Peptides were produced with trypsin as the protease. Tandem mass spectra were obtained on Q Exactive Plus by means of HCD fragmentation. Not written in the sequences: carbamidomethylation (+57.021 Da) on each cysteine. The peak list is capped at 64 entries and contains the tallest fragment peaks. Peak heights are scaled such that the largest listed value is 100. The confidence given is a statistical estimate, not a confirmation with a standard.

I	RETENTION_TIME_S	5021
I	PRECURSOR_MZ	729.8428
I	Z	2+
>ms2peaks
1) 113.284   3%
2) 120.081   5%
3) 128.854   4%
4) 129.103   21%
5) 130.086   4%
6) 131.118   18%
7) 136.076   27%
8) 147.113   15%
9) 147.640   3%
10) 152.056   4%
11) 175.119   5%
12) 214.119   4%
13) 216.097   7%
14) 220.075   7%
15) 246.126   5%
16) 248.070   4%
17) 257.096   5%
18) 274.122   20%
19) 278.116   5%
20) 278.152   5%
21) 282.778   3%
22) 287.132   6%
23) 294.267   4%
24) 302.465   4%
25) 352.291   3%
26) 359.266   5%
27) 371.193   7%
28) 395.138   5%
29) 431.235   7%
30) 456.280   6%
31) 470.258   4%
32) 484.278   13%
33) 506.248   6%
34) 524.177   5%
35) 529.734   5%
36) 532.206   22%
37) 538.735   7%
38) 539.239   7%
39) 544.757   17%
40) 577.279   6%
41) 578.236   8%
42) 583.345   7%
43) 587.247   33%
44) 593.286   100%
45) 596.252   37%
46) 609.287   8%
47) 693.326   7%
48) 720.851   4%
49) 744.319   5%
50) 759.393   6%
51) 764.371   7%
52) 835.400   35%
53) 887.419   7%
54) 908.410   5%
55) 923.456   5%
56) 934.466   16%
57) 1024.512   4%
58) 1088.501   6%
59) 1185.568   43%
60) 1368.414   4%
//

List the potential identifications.
ICPPEGLDAPMMK
How sure: very strong, 99%
Other candidates: none close

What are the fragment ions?
- 147.113: y1
- 278.152: y2
- 506.248: y4
- 577.279: y5
- 1088.501: y10
- 544.757: y10^2+
- 1185.568: y11
- 593.286: y11^2+
- 274.122: b2
- 129.103: y1-18
- 130.086: y1-17
- 246.126: a2
- 720.851: precursor-18^2+
- 609.287: int PPEGLD

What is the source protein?
D-2-hydroxyglutarate dehydrogenase (ydiJ, P77748, Escherichia coli), residues 539 to 551.

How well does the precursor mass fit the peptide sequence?
The theoretical value, m/z 729.8431, yields a relative error of -0.4 ppm.

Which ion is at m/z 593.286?
mz=593.286; ion=y11^2+; description=the last 11 residues (PPEGLDAPMMK), charge 2+